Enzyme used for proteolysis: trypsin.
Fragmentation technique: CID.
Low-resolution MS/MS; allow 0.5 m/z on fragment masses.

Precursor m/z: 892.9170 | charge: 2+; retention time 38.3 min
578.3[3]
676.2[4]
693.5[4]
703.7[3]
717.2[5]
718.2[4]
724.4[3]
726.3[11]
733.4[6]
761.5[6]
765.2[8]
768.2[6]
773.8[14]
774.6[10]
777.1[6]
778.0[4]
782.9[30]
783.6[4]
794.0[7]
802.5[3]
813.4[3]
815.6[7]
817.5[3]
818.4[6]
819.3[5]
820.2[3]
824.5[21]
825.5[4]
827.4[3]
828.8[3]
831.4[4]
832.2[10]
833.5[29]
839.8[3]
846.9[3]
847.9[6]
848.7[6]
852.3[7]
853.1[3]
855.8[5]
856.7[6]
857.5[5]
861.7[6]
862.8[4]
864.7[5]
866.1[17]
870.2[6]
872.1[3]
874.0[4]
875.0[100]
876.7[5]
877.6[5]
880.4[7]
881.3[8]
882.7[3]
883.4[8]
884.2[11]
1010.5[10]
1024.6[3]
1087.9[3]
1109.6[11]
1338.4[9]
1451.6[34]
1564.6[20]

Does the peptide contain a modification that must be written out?
No reportable modification.

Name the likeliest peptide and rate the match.
YREEDTSEVNDIITT (prob. 99%)

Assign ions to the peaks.
578.3: b(4); 726.3: b(12)²⁺; 777.1: b(6)-NH3; 782.9: b(13)²⁺; 824.5: b(14)-H2O²⁺; 833.5: b(14)²⁺; 881.3: b(7); 884.2: precursor-H2O²⁺; 1010.5: b(8); 1109.6: b(9); 1338.4: b(11); 1451.6: b(12); 1564.6: b(13)

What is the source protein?
Ankyrin repeat domain-containing protein 55 (ANKRD55, Q3KP44), residues 370 to 384.

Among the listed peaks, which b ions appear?
b4, b7, b8, b9, b11, b12, b13 and b14.

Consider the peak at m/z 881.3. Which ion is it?
Assignment for m/z 881.3: b(7), i.e. the first 7 residues (YREEDTS), charge 1+.